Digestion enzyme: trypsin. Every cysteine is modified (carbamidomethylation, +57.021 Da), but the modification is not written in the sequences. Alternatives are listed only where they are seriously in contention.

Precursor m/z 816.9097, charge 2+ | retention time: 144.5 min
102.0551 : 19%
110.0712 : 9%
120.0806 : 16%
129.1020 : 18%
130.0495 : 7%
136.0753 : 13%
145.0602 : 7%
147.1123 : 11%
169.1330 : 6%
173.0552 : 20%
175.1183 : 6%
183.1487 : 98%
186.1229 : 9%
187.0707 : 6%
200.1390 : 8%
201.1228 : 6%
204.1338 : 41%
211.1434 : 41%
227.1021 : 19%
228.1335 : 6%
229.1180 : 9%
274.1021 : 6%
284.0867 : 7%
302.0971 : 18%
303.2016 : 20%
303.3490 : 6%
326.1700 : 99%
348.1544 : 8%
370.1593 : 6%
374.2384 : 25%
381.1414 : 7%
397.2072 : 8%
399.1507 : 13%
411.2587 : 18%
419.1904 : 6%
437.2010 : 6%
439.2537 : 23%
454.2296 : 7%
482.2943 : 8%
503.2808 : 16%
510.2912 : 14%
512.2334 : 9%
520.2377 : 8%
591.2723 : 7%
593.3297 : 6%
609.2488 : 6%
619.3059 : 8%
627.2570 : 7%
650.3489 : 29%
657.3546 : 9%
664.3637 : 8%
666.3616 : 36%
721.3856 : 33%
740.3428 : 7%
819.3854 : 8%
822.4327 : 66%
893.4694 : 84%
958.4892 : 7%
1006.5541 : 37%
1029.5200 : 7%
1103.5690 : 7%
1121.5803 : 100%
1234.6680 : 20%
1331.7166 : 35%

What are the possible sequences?
DGEPIDLATAFEAVGK (99%)

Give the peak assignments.
  102.0551 imm. E
  120.0806 imm. F
  129.1020 y1-H2O
  145.0602 a2
  147.1123 y1
  173.0552 b2
  183.1487 int PI-CO
  186.1229 y2-H2O
  187.0707 int GE
  201.1228 int ID-CO
  204.1338 y2
  211.1434 int PI
  227.1021 int EP
  228.1335 int AVG
  229.1180 int ID
  274.1021 a3
  284.0867 b3-H2O
  302.0971 b3
  303.2016 y3
  326.1700 int PID
  348.1544 int AFE
  374.2384 y4
  381.1414 b4-H2O
  397.2072 int GEPI
  399.1507 b4
  419.1904 int AFEA
  439.2537 int PIDL
  503.2808 y5
  510.2912 int PIDLA
  512.2334 b5
  609.2488 b6-H2O
  627.2570 b6
  650.3489 y6
  657.3546 y13-H2O(2+)
  666.3616 y13(2+)
  721.3856 y7
  740.3428 b7
  822.4327 y8
  893.4694 y9
  1006.5541 y10
  1103.5690 y11-H2O
  1121.5803 y11
  1234.6680 y12
  1331.7166 y13

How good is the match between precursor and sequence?
The expected m/z is 816.9094, making the error +0.4 ppm.

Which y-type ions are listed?
y1, y2, y3, y4, y5, y6, y7, y8, y9, y10, y11, y12 and y13.

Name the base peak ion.
The signal at m/z 1121.5803 is annotated y11: the last 11 residues (DLATAFEAVGK), charge 1+.